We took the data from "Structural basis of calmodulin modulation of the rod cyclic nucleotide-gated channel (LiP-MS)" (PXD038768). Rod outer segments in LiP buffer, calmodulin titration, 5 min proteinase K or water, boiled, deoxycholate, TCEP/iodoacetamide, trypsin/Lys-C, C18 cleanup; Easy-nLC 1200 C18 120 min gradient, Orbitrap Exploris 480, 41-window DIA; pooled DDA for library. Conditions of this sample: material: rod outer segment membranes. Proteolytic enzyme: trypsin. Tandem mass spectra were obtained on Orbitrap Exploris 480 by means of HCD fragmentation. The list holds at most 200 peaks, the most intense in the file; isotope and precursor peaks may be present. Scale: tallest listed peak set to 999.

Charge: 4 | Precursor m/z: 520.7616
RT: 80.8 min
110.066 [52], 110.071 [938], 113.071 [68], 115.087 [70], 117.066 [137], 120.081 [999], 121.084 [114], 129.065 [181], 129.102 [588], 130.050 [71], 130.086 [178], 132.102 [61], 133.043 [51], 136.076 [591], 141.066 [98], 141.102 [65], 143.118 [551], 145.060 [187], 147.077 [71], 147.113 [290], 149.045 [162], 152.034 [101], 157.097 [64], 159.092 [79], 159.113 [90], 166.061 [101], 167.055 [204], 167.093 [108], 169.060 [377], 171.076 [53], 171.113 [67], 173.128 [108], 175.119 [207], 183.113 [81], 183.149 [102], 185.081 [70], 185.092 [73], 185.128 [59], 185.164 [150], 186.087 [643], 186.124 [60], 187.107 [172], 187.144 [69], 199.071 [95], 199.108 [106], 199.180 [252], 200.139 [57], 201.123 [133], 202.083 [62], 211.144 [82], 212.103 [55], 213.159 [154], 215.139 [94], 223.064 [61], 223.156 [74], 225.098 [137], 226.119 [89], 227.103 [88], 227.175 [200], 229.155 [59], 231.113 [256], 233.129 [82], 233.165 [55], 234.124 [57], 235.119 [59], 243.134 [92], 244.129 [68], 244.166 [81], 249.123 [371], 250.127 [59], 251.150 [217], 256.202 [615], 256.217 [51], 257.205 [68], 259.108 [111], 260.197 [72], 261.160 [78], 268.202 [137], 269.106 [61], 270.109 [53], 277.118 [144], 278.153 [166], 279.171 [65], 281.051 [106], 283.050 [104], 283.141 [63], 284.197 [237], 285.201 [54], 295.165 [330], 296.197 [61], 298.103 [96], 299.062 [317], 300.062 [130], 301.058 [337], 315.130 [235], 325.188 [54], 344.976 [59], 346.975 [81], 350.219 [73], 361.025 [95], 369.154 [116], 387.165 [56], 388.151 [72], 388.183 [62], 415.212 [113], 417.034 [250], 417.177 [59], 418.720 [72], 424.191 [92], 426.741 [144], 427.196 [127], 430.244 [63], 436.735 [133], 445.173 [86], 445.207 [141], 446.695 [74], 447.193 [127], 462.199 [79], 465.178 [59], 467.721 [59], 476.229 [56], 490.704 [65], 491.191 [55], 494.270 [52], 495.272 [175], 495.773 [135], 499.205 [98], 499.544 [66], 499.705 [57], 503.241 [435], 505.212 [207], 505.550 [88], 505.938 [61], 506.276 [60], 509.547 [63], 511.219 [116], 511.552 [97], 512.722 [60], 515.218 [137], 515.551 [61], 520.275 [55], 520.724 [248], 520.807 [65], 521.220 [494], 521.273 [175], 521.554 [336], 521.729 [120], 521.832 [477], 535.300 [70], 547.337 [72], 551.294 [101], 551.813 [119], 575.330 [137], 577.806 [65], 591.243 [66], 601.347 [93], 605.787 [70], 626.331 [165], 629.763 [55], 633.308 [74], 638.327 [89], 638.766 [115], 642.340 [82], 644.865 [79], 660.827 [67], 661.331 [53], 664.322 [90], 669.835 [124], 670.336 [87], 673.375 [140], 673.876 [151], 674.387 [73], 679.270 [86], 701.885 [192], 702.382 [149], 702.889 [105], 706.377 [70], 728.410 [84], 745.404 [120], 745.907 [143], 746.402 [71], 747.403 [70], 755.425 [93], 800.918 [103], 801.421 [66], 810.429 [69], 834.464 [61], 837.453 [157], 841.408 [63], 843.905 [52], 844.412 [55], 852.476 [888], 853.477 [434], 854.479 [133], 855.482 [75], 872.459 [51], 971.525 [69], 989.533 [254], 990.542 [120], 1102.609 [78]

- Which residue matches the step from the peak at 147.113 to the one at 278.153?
  The gap comes to 131.040. The residue that fits is methionine (M), residue mass 131.040.

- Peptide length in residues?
  Residues: 19.

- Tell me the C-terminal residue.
  Lysine (K)

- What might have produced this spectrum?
  GQEFESGGSVIHPLNLHMK (almost certain)

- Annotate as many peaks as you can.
  110.07,H immonium
120.08,F immonium
121.08,F immonium 13C
129.10,y1-H2O
130.09,y1-NH3
147.11,y1
169.06,b2-NH3
186.09,b2
202.08,internal SGG
226.12,internal GSV-H2O
244.13,internal GSV
278.15,y2
298.10,b3-NH3
315.13,b3
325.19,internal PLN
350.22,internal VIH
415.21,y3
426.74,y7²⁺
430.24,y11³⁺
445.17,b4-NH3
462.20,b4
495.27,y8²⁺
495.77,y8²⁺ 13C
551.81,y9²⁺
575.33,internal PLNLH
591.24,b5
601.35,y10²⁺
642.34,y5
644.87,y11²⁺
673.38,y12²⁺
673.88,y12²⁺ 13C
701.89,y13²⁺
702.38,y13²⁺ 13C
702.89,y13²⁺ 13C2
745.40,y14²⁺
745.91,y14²⁺ 13C
755.43,y6
800.92,y15-H2O²⁺
801.42,y15-H2O²⁺ 13C
852.48,y7
853.48,y7 13C
854.48,y7 13C2
855.48,y7 13C3
989.53,y8
990.54,y8 13C
1102.61,y9

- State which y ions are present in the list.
  y1, y2, y3, y5, y6, y7, y8, y9, y10, y11, y12, y13 and y14.

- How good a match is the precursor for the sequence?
  Since the calculated m/z is 520.7625, the error works out to -1.7 ppm.

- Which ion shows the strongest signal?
  m/z 120.081 = F immonium; the immonium ion of phenylalanine.